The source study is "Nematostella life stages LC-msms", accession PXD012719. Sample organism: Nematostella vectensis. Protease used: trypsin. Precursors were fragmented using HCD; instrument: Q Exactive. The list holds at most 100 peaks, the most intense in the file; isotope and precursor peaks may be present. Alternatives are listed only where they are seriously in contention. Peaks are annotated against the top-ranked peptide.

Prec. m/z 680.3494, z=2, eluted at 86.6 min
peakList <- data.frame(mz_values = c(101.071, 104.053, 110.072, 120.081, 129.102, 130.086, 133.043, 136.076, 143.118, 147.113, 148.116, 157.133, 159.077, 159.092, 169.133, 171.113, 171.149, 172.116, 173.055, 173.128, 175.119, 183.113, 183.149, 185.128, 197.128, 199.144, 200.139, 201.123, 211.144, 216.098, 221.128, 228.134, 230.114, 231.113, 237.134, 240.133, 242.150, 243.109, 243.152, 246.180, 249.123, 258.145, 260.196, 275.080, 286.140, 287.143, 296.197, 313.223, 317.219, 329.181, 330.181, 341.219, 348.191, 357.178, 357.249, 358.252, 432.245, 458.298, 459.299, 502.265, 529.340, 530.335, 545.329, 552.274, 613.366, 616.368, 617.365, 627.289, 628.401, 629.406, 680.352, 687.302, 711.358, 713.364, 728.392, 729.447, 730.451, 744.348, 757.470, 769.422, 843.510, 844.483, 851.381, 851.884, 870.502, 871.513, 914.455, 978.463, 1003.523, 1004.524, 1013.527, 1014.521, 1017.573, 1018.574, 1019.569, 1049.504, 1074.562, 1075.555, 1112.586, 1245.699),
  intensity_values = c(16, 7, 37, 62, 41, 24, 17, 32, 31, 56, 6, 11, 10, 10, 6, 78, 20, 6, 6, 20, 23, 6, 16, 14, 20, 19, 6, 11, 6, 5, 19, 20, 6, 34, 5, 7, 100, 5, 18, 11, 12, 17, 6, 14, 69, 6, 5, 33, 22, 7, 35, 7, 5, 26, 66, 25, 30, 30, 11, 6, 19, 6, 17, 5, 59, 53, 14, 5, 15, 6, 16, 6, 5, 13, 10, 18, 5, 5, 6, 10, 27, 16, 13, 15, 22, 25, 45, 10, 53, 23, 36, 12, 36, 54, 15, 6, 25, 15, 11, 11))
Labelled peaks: 147.113 y1 +K; 246.180 y2 +V; 317.219 y3 +A; 432.245 y4 +D; 545.329 y5 +L; 616.368 y6 +A; 729.447 y7 +I; 1003.523 y9 +C[Carbamidomethyl]N; 502.265 y9^2+; 1074.562 y10 +A; 173.055 b2 +GD; 286.140 b3 +L; 357.178 b4 +A; 129.102 y1-H2O; 130.086 y1-NH3; 258.145 a3; 329.181 a4; 680.352 precursor^2+; 133.043 Imm-C(cam); 148.116 y1 13C; 287.143 b3 13C; 617.365 y6 13C; 730.451 y7 13C; 1004.524 y9 13C
Sequence: GDLAC[Carbamidomethyl]NIALDAVK
Assignment confidence: 0.99
Theoretical neutral mass: 1358.6864 Da
Precursor mass error: -1.6 ppm
Share of listed intensity explained: 28%
Bond coverage: 10 of 12
Order taken from the database: G1-D2, C5-N6